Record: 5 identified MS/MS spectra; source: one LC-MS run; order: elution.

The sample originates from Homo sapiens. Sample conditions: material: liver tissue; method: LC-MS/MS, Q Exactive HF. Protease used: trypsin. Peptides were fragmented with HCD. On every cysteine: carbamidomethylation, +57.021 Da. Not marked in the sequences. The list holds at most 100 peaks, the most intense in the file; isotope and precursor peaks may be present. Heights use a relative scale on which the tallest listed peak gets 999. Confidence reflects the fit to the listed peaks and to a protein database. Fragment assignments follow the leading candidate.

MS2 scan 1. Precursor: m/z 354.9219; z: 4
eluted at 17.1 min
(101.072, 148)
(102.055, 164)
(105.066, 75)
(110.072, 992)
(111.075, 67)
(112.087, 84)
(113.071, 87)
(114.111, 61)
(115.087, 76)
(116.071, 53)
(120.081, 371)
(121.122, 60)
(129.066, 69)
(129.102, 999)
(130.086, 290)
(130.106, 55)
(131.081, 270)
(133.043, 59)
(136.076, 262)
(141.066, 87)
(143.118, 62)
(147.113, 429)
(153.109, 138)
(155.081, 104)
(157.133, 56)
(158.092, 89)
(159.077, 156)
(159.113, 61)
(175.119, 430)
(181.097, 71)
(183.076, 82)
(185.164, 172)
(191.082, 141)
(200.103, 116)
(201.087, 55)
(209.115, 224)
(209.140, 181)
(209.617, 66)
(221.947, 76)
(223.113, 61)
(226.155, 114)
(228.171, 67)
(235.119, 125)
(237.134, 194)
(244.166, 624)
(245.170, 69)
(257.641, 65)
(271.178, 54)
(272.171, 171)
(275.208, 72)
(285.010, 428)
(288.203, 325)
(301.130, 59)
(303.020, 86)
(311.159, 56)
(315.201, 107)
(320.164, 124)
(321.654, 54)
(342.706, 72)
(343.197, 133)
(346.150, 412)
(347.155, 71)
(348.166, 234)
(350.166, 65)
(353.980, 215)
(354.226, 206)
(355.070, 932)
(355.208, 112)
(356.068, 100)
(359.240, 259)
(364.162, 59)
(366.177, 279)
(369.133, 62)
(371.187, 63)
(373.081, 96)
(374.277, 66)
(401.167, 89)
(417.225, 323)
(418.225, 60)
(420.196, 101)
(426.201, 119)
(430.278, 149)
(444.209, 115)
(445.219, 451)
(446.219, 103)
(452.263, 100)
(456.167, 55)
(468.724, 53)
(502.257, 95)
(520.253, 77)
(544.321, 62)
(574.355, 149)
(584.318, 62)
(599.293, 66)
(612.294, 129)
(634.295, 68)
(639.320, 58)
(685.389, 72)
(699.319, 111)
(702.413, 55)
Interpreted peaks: 147.11 [y_1], 244.17 [y_2], 452.26 [y_4], 612.29 [y_5], 699.32 [y_6], 350.17 [y_6++], 364.16 [b_3], 129.10 [y_1-H2O], 130.09 [y_1-NH3], 226.16 [y_2-H2O], 420.20 [y_8-H2O++], 468.72 [y_9-H2O++], 346.15 [b_3-H2O], 445.22 [b_4-H2O], 223.11 [b_4-H2O++], 599.29 [b_6-H2O], 102.06 [a_1], 369.13 [CAH internal], 456.17 [SCAH internal], 110.07 [immonium H], 133.04 [immonium C(cam)], 111.08 [immonium H isotope], 130.11 [y_1-H2O isotope], 245.17 [y_2 isotope], 347.16 [b_3-H2O isotope], 446.22 [b_4-H2O isotope]
Top hit: EPHVPGTSCAHPK (confidence 98%)
PTMs: only the fixed ones
Molecular formula: C60H93N19O19S
Calculated mass: 1415.6616 Da
Explained intensity: 36%
Protein match: Shiftless antiviral inhibitor of ribosomal frameshifting protein (SHFL, Q9NUL5)
Residues: 215-227

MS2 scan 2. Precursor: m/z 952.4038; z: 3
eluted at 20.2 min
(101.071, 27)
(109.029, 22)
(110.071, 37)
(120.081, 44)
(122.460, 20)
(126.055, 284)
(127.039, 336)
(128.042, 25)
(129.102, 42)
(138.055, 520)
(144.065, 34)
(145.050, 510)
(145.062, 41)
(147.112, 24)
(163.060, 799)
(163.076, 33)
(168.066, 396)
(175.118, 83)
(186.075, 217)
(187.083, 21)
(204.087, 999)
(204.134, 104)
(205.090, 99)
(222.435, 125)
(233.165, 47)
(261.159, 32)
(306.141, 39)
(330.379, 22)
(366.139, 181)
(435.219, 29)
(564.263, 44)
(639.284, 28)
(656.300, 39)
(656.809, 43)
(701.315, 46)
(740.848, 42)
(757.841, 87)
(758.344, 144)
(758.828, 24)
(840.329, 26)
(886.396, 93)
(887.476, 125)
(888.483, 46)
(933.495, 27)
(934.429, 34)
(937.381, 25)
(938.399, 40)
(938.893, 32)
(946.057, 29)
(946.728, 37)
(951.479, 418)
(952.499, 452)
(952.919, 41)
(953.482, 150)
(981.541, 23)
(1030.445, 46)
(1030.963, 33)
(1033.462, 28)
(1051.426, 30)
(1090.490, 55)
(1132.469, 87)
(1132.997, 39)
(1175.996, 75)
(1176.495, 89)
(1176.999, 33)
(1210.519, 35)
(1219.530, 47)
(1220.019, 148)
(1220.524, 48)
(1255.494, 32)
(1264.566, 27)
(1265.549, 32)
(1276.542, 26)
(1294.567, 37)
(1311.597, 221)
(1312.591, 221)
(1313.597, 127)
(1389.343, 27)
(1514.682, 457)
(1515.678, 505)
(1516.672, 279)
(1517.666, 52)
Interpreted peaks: 147.11 [y_1], 204.13 [y_2], 435.22 [y_5], 564.26 [y_6], 701.32 [y_7], 886.40 [y_9], 1033.46 [y_10], 1090.49 [y_11], 1264.57 [y_13], 1030.45 [y_22++], 1132.47 [y_24++], 1176.00 [y_25++], 1219.53 [y_26++], 145.06 [b_2], 1210.52 [b_26++], 129.10 [y_1-H2O], 946.06 [precursor-H2O+++], 101.07 [immonium Q], 110.07 [immonium H], 120.08 [immonium F], 1176.50 [y_25++ isotope], 1177.00 [y_25++ 2nd isotope]
Top hit: SGSGQSSGFGQHGSGSGQSSGFGQHESGSGK with an M+1 precursor (confidence 85%)
PTMs: none
Molecular formula: C113H168N40O48
Calculated mass: 2853.1935 Da
Explained intensity: 11%
Protein match: Filaggrin-2 (FLG2, Q5D862)
Residues: 953-983

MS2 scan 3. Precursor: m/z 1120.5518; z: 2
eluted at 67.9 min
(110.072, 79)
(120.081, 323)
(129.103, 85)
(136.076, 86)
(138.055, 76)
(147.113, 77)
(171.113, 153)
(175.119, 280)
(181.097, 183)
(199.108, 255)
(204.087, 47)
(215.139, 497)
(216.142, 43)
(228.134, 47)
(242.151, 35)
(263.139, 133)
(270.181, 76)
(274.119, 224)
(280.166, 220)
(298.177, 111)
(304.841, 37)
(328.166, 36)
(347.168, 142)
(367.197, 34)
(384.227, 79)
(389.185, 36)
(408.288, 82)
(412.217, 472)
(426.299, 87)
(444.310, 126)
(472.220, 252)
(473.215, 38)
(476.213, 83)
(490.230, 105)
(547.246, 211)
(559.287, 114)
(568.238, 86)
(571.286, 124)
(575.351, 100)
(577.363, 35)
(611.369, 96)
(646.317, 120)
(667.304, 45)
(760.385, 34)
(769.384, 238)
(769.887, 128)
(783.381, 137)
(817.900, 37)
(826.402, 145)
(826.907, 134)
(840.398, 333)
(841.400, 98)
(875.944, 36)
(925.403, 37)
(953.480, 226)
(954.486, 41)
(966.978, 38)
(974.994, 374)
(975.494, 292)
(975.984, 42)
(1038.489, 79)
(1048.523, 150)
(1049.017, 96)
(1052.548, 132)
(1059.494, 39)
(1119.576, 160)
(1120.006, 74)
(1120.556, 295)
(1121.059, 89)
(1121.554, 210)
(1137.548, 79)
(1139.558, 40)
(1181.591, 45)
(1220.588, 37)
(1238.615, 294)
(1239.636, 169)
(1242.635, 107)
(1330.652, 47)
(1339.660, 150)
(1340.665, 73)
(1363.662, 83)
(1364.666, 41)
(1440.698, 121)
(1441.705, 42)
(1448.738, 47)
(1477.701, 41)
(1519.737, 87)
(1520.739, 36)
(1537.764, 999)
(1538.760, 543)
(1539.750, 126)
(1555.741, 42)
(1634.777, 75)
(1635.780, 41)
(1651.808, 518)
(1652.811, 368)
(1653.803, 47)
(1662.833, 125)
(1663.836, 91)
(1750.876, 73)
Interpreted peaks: 175.12 [y_1], 347.17 [y_3], 476.21 [y_4], 547.25 [y_5], 646.32 [y_6], 783.38 [y_7], 840.40 [y_8], 953.48 [y_9], 1052.55 [y_10], 1181.59 [y_11], 1238.62 [y_12], 1339.66 [y_13], 1440.70 [y_14], 1537.76 [y_15], 769.38 [y_15++], 1651.81 [y_16], 826.40 [y_16++], 1750.88 [y_17], 875.94 [y_17++], 974.99 [y_19++], 1048.52 [y_20++], 389.19 [b_3], 490.23 [b_4], 1519.74 [y_15-H2O], 760.39 [y_15-H2O++], 1634.78 [y_16-NH3], 817.90 [y_16-NH3++], 274.12 [b_2-H2O], 472.22 [b_4-H2O], 571.29 [b_5-H2O], 966.98 [b_19-H2O++], 1120.56 [precursor++], 171.11 [IG internal], 181.10 [PT-H2O internal], 199.11 [PT internal], 270.18 [VIG internal], 280.17 [PTV-H2O internal], 298.18 [PTV internal], 412.22 [PTVN internal], 110.07 [immonium H], 120.08 [immonium F], 769.89 [y_15++ isotope], 826.91 [y_16++ isotope], 841.40 [y_8 isotope], 954.49 [y_9 isotope], 975.49 [y_19++ isotope], 1049.02 [y_20++ isotope], 1121.06 [precursor++ isotope], 1121.55 [precursor++ 2nd isotope], 1340.67 [y_13 isotope], 1441.71 [y_14 isotope], 1520.74 [y_15-H2O isotope], 1538.76 [y_15 isotope], 1635.78 [y_16-NH3 isotope], 1652.81 [y_16 isotope], 1653.80 [y_16 2nd isotope]
Top hit: [+43.0058]-TFPTVNPTTGEVIGHVAEGDR (confidence 99%)
PTMs: carbamylation on the N-terminus
Molecular formula: C96H150N28O34
Calculated mass: 2239.0869 Da
Explained intensity: 74%
Protein match: Aldehyde dehydrogenase X, mitochondrial (ALDH1B1, P30837)
Residues: 53-73

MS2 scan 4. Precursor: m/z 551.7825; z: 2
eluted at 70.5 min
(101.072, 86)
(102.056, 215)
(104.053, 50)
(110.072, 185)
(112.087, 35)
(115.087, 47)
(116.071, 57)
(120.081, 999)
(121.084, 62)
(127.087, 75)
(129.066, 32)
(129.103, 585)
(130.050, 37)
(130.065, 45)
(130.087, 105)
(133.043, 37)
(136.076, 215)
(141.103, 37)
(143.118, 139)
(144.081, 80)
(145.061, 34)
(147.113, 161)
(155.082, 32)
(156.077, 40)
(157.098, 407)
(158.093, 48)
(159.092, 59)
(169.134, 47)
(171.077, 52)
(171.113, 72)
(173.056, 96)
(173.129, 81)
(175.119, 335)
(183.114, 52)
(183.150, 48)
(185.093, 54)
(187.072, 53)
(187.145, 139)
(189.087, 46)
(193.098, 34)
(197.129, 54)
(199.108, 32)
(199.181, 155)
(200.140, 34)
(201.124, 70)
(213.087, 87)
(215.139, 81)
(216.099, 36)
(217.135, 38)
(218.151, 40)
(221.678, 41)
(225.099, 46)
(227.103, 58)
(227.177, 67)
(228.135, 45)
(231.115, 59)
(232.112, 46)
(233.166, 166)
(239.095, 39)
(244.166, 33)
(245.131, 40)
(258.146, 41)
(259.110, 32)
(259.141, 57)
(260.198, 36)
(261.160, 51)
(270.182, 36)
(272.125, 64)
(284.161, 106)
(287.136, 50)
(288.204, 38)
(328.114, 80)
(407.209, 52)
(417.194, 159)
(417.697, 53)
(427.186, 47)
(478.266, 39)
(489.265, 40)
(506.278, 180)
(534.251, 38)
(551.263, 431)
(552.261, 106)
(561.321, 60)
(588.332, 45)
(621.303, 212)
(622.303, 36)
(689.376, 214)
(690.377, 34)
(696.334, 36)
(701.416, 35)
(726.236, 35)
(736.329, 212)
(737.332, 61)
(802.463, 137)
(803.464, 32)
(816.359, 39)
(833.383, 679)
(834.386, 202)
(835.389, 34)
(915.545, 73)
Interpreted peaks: 175.12 [y_1], 407.21 [y_3], 506.28 [y_4], 621.30 [y_5], 736.33 [y_6], 833.38 [y_7], 417.19 [y_7++], 157.10 [b_1], 270.18 [b_2], 158.09 [y_1-NH3], 259.14 [y_2-NH3], 245.13 [y_4-NH3++], 816.36 [y_7-NH3], 129.10 [a_1], 328.11 [PDD internal], 427.19 [PDDV internal], 104.05 [immonium M], 112.09 [immonium R-NH3], 417.70 [y_7++ isotope], 622.30 [y_5 isotope], 737.33 [y_6 isotope], 834.39 [y_7 isotope], 835.39 [y_7 2nd isotope]
Top hit: [+43.0058]-LIPDDVMTR (confidence 99%)
PTMs: carbamylation on the N-terminus
Molecular formula: C46H79N13O16S
Calculated mass: 1101.5488 Da
Explained intensity: 36%
Protein match: GTP:AMP phosphotransferase AK3, mitochondrial (AK3, Q9UIJ7)
Residues: 65-73

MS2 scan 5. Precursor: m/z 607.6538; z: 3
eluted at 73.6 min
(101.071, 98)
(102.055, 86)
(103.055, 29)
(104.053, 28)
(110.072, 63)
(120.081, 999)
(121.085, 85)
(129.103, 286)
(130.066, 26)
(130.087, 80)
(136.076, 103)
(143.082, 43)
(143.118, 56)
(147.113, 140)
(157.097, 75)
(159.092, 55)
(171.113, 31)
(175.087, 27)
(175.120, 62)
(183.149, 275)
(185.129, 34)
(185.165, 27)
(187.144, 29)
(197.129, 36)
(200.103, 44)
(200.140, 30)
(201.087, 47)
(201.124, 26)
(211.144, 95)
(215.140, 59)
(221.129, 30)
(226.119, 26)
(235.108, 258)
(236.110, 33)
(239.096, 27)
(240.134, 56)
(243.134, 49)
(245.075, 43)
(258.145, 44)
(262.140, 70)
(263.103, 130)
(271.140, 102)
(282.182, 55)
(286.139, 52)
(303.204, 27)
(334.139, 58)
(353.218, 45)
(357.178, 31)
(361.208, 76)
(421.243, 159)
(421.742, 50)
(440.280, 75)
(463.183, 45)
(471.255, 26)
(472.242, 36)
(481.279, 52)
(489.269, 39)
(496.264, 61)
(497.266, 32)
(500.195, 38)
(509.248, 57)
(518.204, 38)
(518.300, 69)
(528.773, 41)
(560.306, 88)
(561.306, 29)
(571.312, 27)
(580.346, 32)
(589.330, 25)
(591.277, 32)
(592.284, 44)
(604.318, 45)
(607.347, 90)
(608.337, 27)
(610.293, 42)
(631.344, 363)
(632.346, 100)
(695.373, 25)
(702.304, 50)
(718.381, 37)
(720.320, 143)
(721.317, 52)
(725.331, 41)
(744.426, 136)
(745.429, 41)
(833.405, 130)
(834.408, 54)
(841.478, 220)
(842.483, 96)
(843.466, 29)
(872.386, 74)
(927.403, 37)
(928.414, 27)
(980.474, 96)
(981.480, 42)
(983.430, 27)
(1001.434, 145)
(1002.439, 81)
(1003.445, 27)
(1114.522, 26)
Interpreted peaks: 147.11 [y_1], 262.14 [y_2], 361.21 [y_3], 489.27 [y_4], 560.31 [y_5], 631.34 [y_6], 744.43 [y_7], 841.48 [y_8], 421.24 [y_8++], 263.10 [b_2], 334.14 [b_3], 463.18 [b_4], 591.28 [b_5], 720.32 [b_6], 833.41 [b_7], 980.47 [b_8], 129.10 [y_1-H2O], 130.09 [y_1-NH3], 471.26 [y_4-H2O], 472.24 [y_4-NH3], 702.30 [b_6-H2O], 235.11 [a_2], 143.08 [AA internal], 183.15 [PI-CO internal], 185.13 [IA internal], 200.10 [AQ internal], 201.09 [AE internal], 211.14 [PI internal], 215.14 [EL-CO internal], 240.13 [EK-H2O internal], 243.13 [EL internal], 258.15 [EK internal], 271.14 [AAQ internal], 282.18 [PIA internal], 353.22 [PIAA internal], 481.28 [PIAAQ internal], 518.30 [KELF internal], 580.35 [PIAAQV internal], 101.07 [immonium Q], 102.06 [immonium E], 120.08 [immonium F], 121.09 [immonium F isotope], 236.11 [a_2 isotope], 421.74 [y_8++ isotope], 561.31 [y_5 isotope], 632.35 [y_6 isotope], 721.32 [b_6 isotope], 745.43 [y_7 isotope], 834.41 [b_7 isotope], 842.48 [y_8 isotope], 981.48 [b_8 isotope]
Top hit: DFAEKELFPIAAQVDK (confidence 99%)
PTMs: none
Molecular formula: C84H129N19O26
Calculated mass: 1819.9356 Da
Explained intensity: 72%
Protein match: Short-chain specific acyl-CoA dehydrogenase, mitochondrial (ACADS, P16219)
Residues: 47-62